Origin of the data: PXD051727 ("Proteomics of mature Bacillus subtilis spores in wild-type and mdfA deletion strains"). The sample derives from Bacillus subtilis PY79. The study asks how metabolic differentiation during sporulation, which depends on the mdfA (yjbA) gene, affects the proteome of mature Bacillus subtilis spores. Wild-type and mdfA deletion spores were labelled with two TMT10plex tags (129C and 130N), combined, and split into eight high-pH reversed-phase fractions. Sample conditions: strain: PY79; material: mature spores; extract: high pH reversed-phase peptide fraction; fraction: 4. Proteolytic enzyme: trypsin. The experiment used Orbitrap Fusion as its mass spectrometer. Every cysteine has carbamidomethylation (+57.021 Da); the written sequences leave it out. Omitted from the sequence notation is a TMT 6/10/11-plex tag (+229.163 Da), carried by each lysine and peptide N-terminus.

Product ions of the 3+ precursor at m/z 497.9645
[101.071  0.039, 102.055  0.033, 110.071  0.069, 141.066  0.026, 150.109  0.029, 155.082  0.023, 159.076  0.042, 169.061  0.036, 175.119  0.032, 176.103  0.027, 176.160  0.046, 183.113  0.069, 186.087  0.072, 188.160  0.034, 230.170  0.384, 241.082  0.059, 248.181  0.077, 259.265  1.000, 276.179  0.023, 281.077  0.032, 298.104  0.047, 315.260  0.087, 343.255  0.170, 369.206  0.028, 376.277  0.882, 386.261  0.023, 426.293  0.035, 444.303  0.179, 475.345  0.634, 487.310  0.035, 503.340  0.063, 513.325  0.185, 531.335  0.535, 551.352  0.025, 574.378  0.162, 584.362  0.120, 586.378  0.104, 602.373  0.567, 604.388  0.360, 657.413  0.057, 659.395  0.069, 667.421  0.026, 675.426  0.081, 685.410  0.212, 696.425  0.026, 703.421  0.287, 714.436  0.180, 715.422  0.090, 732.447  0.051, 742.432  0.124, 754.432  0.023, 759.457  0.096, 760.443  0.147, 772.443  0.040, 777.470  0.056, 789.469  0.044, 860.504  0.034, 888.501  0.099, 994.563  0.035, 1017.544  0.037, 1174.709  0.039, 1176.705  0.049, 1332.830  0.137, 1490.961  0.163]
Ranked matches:
1) ITSATGQEVK, high, 99%
Modifications: only the fixed ones; Matched intensity: 71%; Bond coverage: 9 of 9; Protein match: Swarming motility protein SwrC (swrC, O31501); Protein positions: 800-809
Interpreted peaks:
376.277,y1+
475.345,y2+
604.388,y3+
732.447,y4+
789.469,y5+
343.255,b1+
444.303,b2+
531.335,b3+
602.373,b4+
703.421,b5+
760.443,b6+
888.501,b7+
1017.544,b8+
586.378,y3-H2O+
714.436,y4-H2O+
715.422,y4-NH3+
772.443,y5-NH3+
426.293,b2-H2O+
513.325,b3-H2O+
584.362,b4-H2O+
685.410,b5-H2O+
742.432,b6-H2O+
315.260,a1+
503.340,a3+
574.378,a4+
675.426,a5+
860.504,a7+
141.066,internal SA-H2O
159.076,internal SA
186.087,internal GQ
101.071,imm(Q)
102.055,imm(E)
230.170,cleaved tag